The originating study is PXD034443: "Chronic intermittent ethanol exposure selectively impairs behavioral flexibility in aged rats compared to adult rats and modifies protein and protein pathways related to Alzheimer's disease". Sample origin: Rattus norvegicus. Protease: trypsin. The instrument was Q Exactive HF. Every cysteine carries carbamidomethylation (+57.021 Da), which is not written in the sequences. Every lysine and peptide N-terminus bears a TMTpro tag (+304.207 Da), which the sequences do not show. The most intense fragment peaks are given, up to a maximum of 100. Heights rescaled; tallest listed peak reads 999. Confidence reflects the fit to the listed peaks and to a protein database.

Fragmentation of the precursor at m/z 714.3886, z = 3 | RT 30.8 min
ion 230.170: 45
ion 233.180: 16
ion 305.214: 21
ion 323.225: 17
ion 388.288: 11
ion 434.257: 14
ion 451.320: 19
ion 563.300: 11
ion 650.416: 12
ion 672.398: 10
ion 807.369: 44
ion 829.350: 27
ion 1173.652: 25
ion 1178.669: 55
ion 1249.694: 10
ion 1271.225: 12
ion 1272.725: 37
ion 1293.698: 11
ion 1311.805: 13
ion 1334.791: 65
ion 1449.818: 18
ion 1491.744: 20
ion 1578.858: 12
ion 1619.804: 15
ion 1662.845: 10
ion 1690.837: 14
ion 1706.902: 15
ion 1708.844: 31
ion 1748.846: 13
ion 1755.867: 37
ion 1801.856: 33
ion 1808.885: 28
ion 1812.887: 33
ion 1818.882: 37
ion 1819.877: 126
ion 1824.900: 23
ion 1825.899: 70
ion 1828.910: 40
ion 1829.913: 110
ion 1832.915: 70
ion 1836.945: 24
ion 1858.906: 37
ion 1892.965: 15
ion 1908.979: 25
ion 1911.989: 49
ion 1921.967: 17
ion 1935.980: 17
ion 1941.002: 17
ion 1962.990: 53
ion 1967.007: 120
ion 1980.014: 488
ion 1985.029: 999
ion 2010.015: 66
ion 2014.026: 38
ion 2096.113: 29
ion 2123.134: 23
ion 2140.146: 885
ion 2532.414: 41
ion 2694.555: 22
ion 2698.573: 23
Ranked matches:
1. EEEDKTEQAK + a sodium ion in place of a proton (+21.982 Da) (site open) | low, 40%
Peak identities:
y6: 1334.791
b4: 807.369
whole tag: 305.214
b7: 1491.744
y1: 451.320
y7: 1449.818
b8: 1619.804
b9: 1690.837
b1: 434.257
y8: 1578.858
y3: 650.416
b2: 563.300
a9: 1662.845